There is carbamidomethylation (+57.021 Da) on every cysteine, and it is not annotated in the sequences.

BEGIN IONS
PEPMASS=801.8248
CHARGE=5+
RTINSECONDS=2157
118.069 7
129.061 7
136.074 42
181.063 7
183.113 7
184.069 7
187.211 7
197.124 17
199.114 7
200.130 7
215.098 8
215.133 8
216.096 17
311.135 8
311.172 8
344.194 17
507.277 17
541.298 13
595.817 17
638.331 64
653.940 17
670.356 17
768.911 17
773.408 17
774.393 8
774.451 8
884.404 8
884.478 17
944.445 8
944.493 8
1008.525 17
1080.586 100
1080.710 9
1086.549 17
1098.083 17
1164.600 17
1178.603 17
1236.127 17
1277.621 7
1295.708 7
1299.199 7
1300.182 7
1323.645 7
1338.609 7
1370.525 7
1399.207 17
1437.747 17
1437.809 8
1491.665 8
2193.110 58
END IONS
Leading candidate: LFNKWSFEGVEVKDVSLVDYIQISQPVFVPHTAGR (low, 60%)
Annotation: 136.074 is imm(Y) | 216.096 is int. SQ | 344.194 is int. PVF | 595.817 is y11-H2O²⁺ | 638.331 is y6 | 768.911 is y14²⁺ | 774.393 is b13-NH3²⁺ | 884.478 is y8 | 1080.586 is y10 | 1178.603 is b20²⁺ | 1295.708 is y12 | 1399.207 is b24²⁺ | 2193.110 is b19

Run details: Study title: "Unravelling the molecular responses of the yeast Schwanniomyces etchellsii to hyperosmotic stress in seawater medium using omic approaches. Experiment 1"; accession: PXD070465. Cleaved with trypsin. Mass spectrometer: TripleTOF 6600+.